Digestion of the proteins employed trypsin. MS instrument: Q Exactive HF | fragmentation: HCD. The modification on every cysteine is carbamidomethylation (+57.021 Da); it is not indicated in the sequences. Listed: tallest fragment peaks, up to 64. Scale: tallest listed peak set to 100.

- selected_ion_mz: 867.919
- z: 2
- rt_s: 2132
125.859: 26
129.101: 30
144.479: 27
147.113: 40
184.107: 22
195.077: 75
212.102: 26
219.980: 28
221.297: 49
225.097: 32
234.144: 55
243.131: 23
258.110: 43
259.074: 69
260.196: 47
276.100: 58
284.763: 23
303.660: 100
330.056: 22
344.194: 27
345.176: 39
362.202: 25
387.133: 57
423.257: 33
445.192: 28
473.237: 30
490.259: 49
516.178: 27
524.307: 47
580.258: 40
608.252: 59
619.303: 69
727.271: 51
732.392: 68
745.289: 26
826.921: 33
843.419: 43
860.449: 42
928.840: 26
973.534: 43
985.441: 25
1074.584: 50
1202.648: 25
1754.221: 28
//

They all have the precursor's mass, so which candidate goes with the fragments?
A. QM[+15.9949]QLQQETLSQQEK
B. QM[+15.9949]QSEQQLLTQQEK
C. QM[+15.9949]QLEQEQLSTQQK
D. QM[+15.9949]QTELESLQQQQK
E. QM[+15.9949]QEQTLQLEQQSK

E = QM[+15.9949]QEQTLQLEQQSK. b and y ions that find a matching peak: 4 for A, 2 for B, 2 for C, 2 for D and 11 for E.

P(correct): 99%
Assigned peaks:
259.074,b2-17
619.303,y5
732.392,y6
276.100,b2
387.133,b3-17
234.144,y2
1074.584,y9
490.259,y4
258.110,int. QE
973.534,y8
843.419,y7-17
860.449,y7
147.113,y1
345.176,y3-17
129.101,y1-18
473.237,y4-17
516.178,b4-17
344.194,y3-18
212.102,b2-64
745.289,b6-17
1202.648,y10
985.441,b8-18
362.202,y3